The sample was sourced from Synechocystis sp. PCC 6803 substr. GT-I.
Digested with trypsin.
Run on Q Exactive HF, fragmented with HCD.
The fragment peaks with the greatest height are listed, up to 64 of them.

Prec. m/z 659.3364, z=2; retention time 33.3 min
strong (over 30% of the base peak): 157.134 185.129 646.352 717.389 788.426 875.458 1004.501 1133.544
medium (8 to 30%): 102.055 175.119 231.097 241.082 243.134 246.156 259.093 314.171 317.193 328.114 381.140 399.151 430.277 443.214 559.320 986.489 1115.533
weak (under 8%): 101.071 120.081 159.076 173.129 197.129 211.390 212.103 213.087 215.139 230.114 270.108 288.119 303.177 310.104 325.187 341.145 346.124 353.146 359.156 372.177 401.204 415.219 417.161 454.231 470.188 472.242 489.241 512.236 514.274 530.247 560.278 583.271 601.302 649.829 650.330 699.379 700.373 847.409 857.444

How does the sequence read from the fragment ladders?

In neutral form, the 2+ precursor at m/z 659.3364 has a mass of 1316.658 Da.

y ladder (C-terminus first), start = water + proton (19.018):
y1 175.119: +156.101 = R
y2 246.156: +71.037 = A
y3 317.193: +71.037 = A
y4 430.277: +113.084 = L/I
y5 559.320: +129.043 = E
y6 646.352: +87.032 = S
y7 717.389: +71.037 = A
y8 788.426: +71.037 = A
y9 875.458: +87.032 = S
y10 1004.501: +129.043 = E
y11 1133.544: +129.043 = perhaps E
Step from the last y ion to MH+: 184.12 = a mass that would fit A + L/I

From the N-terminus, the b series, with one proton (1.007) as its origin:
b2 185.129: +184.122 = a mass that would fit A + L/I
b3 314.171: +129.042 = perhaps E
b4 443.214: +129.043 = E
b5 530.247: +87.033 = S

Partial sequence: (184.122 Da)(129.042 Da)ESAASELAAR. Leu and Ile weigh the same, so both are written L.

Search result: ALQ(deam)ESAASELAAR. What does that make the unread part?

Gap 184.122 -> AL (184.121)
Gap 129.042 -> Q(deam) (129.043)
Its calculated mass is 1316.657 Da, and the precursor gives 1316.658.

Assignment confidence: high
Annotated peaks: imm. E = 102.06, a2 = 157.13, internal SA = 159.08, y1 = 175.12, b2 = 185.13, internal SAA-H2O = 212.10, internal LQ(deam)-CO = 215.14, internal SAA = 230.11, internal Q(deam)E-CO = 231.10, internal Q(deam)E-H2O = 241.08, internal LQ(deam) = 243.13, y2 = 246.16, internal Q(deam)E = 259.09, internal ESA-H2O = 270.11, internal ESA = 288.12, b3 = 314.17, y3 = 317.19, internal Q(deam)ES-H2O = 328.11, internal Q(deam)ES = 346.12, internal ESAA = 359.16, internal LQ(deam)E = 372.18, internal ASEL = 401.20, a4 = 415.22, internal Q(deam)ESA = 417.16, y4 = 430.28, b4 = 443.21, b5-H2O = 512.24, b5 = 530.25, y5 = 559.32, b6-H2O = 583.27, y6 = 646.35, p-H2O 2+ = 650.33, y7-H2O = 699.38, y7 = 717.39, y8 = 788.43, y9-H2O = 857.44, y9 = 875.46, y10-H2O = 986.49, y10 = 1004.50, y11-H2O = 1115.53, y11 = 1133.54